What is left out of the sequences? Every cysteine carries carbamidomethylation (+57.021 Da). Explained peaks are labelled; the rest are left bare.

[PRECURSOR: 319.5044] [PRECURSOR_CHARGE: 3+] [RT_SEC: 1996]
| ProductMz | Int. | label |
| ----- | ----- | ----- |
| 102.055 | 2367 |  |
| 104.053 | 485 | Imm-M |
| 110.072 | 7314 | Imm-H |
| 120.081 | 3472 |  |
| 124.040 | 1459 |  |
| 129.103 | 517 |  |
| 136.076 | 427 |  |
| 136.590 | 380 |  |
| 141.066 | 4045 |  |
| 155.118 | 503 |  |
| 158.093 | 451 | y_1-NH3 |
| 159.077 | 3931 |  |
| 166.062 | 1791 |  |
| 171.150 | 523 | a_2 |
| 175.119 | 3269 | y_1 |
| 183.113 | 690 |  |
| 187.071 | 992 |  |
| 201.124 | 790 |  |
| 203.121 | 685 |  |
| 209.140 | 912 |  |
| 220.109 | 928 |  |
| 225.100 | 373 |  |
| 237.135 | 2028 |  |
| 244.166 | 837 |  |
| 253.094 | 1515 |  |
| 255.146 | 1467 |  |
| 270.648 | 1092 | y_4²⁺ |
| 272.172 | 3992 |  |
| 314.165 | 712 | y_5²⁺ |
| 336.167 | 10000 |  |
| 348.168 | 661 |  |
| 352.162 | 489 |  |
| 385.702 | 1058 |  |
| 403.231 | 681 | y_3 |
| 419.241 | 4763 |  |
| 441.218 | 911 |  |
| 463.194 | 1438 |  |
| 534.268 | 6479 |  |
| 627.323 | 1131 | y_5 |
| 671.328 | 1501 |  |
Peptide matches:
#1 VVMSHLDR [0.99]
PTMs: none
Theoretical neutral mass: 955.4909 Da
Intensity explained: 20%
Cleavages seen: 4 of 7

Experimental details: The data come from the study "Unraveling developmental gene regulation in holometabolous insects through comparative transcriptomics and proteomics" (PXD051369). Organism of origin: Bombyx mori. Experimental condition: material: whole animal; time: pupa, day 3 post-pupation; stage: pupa. The proteins had been digested by trypsin. Precursors were fragmented using HCD; instrument: Orbitrap Exploris 480.